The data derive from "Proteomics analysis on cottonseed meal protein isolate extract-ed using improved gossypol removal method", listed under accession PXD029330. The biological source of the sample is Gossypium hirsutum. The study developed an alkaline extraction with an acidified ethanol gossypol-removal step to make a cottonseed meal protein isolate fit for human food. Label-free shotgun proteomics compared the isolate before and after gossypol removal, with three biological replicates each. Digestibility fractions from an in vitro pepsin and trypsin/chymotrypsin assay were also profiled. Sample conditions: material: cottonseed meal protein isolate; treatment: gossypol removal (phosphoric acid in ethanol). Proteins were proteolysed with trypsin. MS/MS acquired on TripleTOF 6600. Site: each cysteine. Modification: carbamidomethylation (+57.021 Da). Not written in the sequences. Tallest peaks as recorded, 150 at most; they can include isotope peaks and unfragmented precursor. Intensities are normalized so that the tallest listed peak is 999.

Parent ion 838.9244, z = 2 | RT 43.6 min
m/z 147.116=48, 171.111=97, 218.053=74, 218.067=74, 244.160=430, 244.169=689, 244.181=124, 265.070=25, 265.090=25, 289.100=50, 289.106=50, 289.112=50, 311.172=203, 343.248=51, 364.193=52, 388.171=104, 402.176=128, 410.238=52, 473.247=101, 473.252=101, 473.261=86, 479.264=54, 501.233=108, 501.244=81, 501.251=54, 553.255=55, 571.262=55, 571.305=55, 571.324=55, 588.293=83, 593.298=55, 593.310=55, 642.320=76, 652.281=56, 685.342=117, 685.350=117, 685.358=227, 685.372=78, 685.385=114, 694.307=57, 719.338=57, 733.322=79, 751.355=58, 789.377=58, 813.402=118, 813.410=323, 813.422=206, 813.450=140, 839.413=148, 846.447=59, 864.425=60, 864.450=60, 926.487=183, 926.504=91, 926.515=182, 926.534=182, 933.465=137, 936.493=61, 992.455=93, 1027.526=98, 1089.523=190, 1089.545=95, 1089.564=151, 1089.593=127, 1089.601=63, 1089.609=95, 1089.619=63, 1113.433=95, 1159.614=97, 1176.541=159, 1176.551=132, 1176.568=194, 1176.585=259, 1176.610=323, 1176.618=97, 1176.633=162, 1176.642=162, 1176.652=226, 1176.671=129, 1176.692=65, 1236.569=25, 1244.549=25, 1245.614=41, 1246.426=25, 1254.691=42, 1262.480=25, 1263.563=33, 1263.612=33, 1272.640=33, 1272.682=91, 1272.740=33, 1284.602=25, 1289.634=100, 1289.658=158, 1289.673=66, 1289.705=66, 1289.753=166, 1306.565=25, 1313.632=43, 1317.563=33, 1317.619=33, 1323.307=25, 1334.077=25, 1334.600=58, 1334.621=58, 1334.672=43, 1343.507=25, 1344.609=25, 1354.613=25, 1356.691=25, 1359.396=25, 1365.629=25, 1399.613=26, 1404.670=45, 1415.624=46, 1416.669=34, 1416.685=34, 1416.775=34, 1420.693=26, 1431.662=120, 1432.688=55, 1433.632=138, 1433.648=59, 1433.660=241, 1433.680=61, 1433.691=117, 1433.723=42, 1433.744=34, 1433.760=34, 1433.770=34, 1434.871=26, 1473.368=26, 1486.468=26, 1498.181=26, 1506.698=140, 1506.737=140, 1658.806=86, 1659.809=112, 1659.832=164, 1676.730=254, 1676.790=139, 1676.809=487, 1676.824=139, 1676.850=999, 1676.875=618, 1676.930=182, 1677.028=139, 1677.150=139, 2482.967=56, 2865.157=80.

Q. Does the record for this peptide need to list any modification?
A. No, nothing to report.

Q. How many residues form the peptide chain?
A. 16 residues.

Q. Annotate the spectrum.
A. [(171.111, "b2"), (244.169, "y2"), (311.172, "internal-NVP"), (388.171, "b4"), (473.252, "a5"), (501.251, "b5"), (571.324, "y6"), (685.358, "y7"), (733.322, "b7-H2O"), (751.355, "b7"), (789.377, "y15²⁺"), (813.422, "y8"), (864.425, "b8"), (926.504, "y9"), (1089.523, "b10-NH3"), (1089.564, "y10"), (1176.610, "y11"), (1272.682, "y12-NH3"), (1289.673, "y12"), (1317.563, "b13-NH3"), (1334.621, "b13"), (1416.669, "b14-NH3"), (1432.688, "y13-NH3"), (1433.680, "b14"), (1506.737, "y14"), (1676.850, "prec")]

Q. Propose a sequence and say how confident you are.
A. VAGCLSYLQNGGNVPK, probability 99%

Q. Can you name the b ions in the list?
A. b2, b4, b5, b7, b8, b13 and b14.

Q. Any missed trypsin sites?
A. No site was missed.

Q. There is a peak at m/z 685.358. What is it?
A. mz=685.358; ion=y7; description=the last 7 residues (NGGNVPK), charge 1+

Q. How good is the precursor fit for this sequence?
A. The calculated m/z comes out at 838.9249, for an error of -0.6 ppm.